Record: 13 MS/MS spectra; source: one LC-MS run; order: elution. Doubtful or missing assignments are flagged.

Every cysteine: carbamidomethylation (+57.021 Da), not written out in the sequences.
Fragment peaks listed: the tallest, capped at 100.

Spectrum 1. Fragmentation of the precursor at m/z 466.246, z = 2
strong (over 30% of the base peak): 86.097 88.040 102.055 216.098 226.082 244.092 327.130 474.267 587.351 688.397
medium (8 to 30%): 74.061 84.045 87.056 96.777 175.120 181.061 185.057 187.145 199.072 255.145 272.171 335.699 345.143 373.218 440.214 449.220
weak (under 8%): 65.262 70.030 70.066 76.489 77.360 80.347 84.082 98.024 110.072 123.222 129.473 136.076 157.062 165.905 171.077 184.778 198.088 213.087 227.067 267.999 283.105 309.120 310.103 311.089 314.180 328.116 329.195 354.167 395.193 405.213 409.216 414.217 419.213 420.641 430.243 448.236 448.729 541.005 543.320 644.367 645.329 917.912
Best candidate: NETITTPR, confident
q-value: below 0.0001 | Measured neutral mass: 930.477 Da
Fragment ions:
imm. P 70.066
imm. T 74.061
imm. E-H2O 84.045
imm. L/I 86.097
a1 87.056
imm. E 102.055
y1 175.120
a2 216.098
b2-H2O 226.082
b2-NH3 227.067
b2 244.092
y2-NH3 255.145
y2 272.171
b3-H2O 327.130
b3-NH3 328.116
y6-H2O(2+) 335.699
b3 345.143
y3 373.218
b4-H2O 440.214
y4 474.267
y5 587.351
y6 688.397

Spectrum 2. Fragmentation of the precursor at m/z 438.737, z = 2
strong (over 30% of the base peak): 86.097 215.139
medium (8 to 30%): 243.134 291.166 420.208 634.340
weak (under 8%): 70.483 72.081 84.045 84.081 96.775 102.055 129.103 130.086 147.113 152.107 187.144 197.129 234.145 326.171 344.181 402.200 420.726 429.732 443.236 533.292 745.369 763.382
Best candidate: LETIEGSK, confident
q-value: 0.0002 | Measured neutral mass: 875.459 Da
Fragment ions:
imm. E-H2O 84.045
imm. K-NH3 84.081
imm. L/I 86.097
imm. E 102.055
y1-H2O 129.103
y1-NH3 130.086
y1 147.113
a2 215.139
y2 234.145
b2 243.134
y3 291.166
b3-H2O 326.171
b3 344.181
y4-H2O 402.200
y4 420.208
precursor-H2O(2+) 429.732
y5 533.292
y6 634.340
y7-H2O 745.369
y7 763.382

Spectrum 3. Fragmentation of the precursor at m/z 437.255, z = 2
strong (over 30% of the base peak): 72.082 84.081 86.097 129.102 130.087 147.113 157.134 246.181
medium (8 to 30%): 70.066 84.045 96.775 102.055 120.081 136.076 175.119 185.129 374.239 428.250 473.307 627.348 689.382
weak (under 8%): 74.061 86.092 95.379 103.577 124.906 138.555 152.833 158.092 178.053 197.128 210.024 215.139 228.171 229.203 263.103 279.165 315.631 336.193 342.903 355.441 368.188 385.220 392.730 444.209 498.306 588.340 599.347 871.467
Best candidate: ALTDVGAVK, confident
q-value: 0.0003 | Measured neutral mass: 872.495 Da
Fragment ions:
imm. V 72.082
imm. T 74.061
imm. K-NH3 84.081
imm. L/I 86.097
y1-H2O 129.102
y1-NH3 130.087
y1 147.113
a2 157.134
b2 185.129
LT-H2O internal 197.128
LT internal 215.139
y2-H2O 228.171
y2 246.181
y7-H2O(2+) 336.193
y4 374.239
y8-H2O(2+) 392.730
precursor-H2O(2+) 428.250
y5 473.307
y6 588.340
y7 689.382

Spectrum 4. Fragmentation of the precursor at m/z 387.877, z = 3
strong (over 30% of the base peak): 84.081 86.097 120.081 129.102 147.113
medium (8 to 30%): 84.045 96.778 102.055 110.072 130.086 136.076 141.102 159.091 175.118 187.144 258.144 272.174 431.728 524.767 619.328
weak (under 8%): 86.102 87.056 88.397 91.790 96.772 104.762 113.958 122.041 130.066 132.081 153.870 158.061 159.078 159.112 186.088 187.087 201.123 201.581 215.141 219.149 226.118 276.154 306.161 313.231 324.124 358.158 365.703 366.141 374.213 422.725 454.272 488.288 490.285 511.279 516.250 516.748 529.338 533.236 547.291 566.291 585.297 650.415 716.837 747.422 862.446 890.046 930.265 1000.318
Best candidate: LWDKETLEK, confident
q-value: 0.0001 | Measured neutral mass: 1160.609 Da
Fragment ions:
imm. E-H2O 84.045
imm. K-NH3 84.081
imm. L/I 86.097
imm. E 102.055
y1-H2O 129.102
y2-NH3(2+) 130.066
y1-NH3 130.086
y1 147.113
imm. W 159.091
y2-H2O 258.144
a2 272.174
y2 276.154
y6-NH3(2+) 365.703
y6(2+) 374.213
y7-H2O(2+) 422.725
y7(2+) 431.728
y4 490.285
y8-NH3(2+) 516.250
y8-NH3(2+) isotope 516.748
y8(2+) 524.767
y5 619.328
y6 747.422
y7 862.446

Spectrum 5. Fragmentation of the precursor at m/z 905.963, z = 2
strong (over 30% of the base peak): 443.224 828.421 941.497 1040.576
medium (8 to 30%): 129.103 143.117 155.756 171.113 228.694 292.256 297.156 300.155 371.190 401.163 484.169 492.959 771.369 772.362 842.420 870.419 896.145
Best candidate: GLEAGDEVVIGEAKPGAAQ, probable
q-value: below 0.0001 | Measured neutral mass: 1809.911 Da
Fragment ions:
a2 143.117
b2 171.113
PGAA internal 297.156
b3 300.155
b4 371.190
GDEV internal 401.163
y5 443.224
y9 828.421
a9 842.420
b9 870.419
y10 941.497
y11 1040.576

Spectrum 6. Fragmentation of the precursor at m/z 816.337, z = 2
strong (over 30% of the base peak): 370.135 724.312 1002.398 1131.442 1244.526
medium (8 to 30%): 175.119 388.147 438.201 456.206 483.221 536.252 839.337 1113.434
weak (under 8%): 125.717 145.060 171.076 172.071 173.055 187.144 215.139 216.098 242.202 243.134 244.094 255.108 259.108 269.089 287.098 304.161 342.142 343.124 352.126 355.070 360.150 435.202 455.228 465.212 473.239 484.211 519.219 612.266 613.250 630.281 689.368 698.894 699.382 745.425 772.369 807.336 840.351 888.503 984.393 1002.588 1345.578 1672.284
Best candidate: DGNTIEYDGMTMER, confident
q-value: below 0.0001 | Measured neutral mass: 1630.659 Da
Fragment ions:
a2 145.060
GN internal 172.071
b2 173.055
y1 175.119
TI-CO internal 187.144
TI internal 215.139
NT internal 216.098
IE internal 243.134
b3-H2O 269.089
b3 287.098
y2 304.161
a4 360.150
b4-H2O 370.135
b4 388.147
y3 435.202
b5-H2O 483.221
y4-NH3 519.219
y4 536.252
b6-H2O 612.266
b6-NH3 613.250
y6 724.312
precursor-H2O(2+) 807.336
y7 839.337
y8-H2O 984.393
y8 1002.398
y9-H2O 1113.434
y9 1131.442
y10 1244.526
y11 1345.578

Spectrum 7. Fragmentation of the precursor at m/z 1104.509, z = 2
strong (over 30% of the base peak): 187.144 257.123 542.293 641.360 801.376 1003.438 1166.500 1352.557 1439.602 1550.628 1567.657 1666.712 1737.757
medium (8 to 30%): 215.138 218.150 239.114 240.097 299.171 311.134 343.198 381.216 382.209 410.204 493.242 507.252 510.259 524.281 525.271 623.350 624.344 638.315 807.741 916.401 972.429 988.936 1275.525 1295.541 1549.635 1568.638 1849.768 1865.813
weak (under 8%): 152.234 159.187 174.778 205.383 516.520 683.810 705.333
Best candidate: TLQQAVQSGEYSDYQEYAK, confident
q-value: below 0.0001 | Measured neutral mass: 2207.003 Da
Fragment ions:
a2 187.144
b2 215.138
y2 218.150
QQ internal 257.123
QAV internal 299.171
b3 343.198
y3 381.216
y4 510.259
b5-H2O 524.281
b5-NH3 525.271
b5 542.293
b6-H2O 623.350
b6-NH3 624.344
y5 638.315
b6 641.360
y6 801.376
y7 916.401
y17-NH3(2+) 988.936
y8 1003.438
y9 1166.500
y10 1295.541
y11 1352.557
y12 1439.602
y13-H2O 1549.635
y13-NH3 1550.628
y13 1567.657
y14 1666.712
y15 1737.757
y16 1865.813

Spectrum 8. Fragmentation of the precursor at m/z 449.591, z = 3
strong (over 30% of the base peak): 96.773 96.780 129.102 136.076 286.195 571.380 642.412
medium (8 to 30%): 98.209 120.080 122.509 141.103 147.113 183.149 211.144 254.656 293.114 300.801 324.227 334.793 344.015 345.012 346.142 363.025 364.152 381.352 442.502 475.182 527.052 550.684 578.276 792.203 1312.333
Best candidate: EAYELVAPILTK, probable
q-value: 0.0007 | Measured neutral mass: 1345.751 Da
Fragment ions:
y1-H2O 129.102
imm. Y 136.076
y1 147.113
PI-CO internal 183.149
PI internal 211.144
y5(2+) 286.195
YE internal 293.114
PIL internal 324.227
b3-H2O 346.142
b3 364.152
b4-H2O 475.182
y5 571.380
y6 642.412

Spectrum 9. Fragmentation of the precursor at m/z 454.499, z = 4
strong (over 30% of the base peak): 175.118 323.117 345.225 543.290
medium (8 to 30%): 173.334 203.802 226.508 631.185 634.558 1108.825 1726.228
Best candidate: RGTLDVNQVIGDTTAVR, possible
Measured neutral mass: 1813.967 Da
Fragment ions:
y1 175.118
y3 345.225
b5 543.290

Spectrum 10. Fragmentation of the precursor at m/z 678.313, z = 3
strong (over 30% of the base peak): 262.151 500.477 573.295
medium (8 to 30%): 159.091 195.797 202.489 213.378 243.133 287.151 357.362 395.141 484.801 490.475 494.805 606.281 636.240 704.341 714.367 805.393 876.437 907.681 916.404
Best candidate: FEHIGDDTLEATMPVDSR, probable
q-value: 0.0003 | Measured neutral mass: 2031.917 Da
Fragment ions:
LE internal 243.133
y2 262.151
y5(2+) 287.151
y5 573.295
y6 704.341
y7 805.393
y8 876.437

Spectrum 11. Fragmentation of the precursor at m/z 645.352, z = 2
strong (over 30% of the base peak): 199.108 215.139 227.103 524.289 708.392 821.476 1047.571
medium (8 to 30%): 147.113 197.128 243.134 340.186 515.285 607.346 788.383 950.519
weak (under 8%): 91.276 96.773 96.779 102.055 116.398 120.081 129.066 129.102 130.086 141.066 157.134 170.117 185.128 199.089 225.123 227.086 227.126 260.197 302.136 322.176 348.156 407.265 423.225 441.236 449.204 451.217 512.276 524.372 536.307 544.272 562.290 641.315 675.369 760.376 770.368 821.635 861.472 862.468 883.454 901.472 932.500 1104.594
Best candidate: ELPELTAEFIK, confident
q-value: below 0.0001 | Measured neutral mass: 1288.689 Da
Fragment ions:
a1 102.055
imm. F 120.081
y1-H2O 129.102
y1-NH3 130.086
y1 147.113
PE-CO internal 199.108
a2 215.139
b2-H2O 225.123
PE internal 227.103
b2 243.134
y2 260.197
TAE internal 302.136
b3-H2O 322.176
b3 340.186
AEF internal 348.156
y3 407.265
PELT internal 441.236
TAEF internal 449.204
b4-H2O 451.217
y9-H2O(2+) 515.285
y9(2+) 524.289
y4 536.307
y5 607.346
PELTAE internal 641.315
y6 708.392
y7 821.476
y8-H2O 932.500
y8 950.519
y9 1047.571

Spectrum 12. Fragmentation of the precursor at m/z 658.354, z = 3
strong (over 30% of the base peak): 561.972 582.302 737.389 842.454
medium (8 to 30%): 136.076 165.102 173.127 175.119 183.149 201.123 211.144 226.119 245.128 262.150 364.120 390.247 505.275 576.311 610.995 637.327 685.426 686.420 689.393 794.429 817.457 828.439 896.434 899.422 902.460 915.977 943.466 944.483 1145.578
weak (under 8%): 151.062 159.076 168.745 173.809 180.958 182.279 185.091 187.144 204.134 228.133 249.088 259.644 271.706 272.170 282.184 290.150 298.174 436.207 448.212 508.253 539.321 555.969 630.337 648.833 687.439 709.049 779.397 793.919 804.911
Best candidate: AAFPLSLQQEAQIADSRK, confident
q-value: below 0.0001 | Measured neutral mass: 1972.040 Da
Fragment ions:
a3 262.150
b3 290.150
PLS internal 298.174
y3 390.247
y4 505.275
PLSLQ internal 539.321
y15(3+) 561.972
y5 576.311
y16(3+) 610.995
y11(2+) 637.327
y6 689.393
y13(2+) 737.389
y14(2+) 793.919
y7 817.457
y15(2+) 842.454
y16(2+) 915.977
y10 1145.578

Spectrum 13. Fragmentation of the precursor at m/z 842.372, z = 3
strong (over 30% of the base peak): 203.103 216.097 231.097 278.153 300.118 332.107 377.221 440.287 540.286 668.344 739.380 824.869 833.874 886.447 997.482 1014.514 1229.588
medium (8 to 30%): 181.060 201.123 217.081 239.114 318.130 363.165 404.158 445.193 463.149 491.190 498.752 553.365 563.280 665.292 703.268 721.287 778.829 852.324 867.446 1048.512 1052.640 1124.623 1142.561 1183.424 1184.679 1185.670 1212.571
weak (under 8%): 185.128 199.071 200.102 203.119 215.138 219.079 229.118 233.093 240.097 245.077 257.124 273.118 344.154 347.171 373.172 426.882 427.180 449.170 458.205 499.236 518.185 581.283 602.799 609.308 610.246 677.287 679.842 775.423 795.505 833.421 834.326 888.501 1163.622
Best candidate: TESMSGQMSEDLSQQFAQYVMK, confident
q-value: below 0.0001 | Measured neutral mass: 2524.094 Da
Fragment ions:
ES-H2O internal 199.071
AQ internal 200.102
LS internal 201.123
a2 203.103
SQ internal 216.097
ES internal 217.081
SM internal 219.079
DL internal 229.118
b2 231.097
ED internal 245.077
QQ internal 257.124
SGQ internal 273.118
y2 278.153
b3-H2O 300.118
b3 318.130
SED internal 332.107
SQQ internal 344.154
QFA internal 347.171
AQY internal 363.165
y3 377.221
MSGQ internal 404.158
SEDL internal 445.193
b4 449.170
MSED internal 463.149
y4 540.286
y5 668.344
b7-H2O 703.268
b7 721.287
y6 739.380
b8 852.324
y7 886.447
y8-NH3 997.482
y8 1014.514
y9 1142.561
b11 1183.424
y10-NH3 1212.571
y10 1229.588

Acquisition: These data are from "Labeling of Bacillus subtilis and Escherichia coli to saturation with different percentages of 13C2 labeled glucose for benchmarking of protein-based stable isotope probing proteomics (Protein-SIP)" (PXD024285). Organisms in this study: Escherichia coli and Bacillus subtilis subsp. subtilis 6051-HGW. Sample conditions: strain: K12; material: cells; medium: M9 minimal medium with glucose; treatment: glucose-2-13C labeling; dose: 0% 13C2 glucose (natural abundance). The proteins underwent trypsin digestion. Setup: Q Exactive Plus, HCD.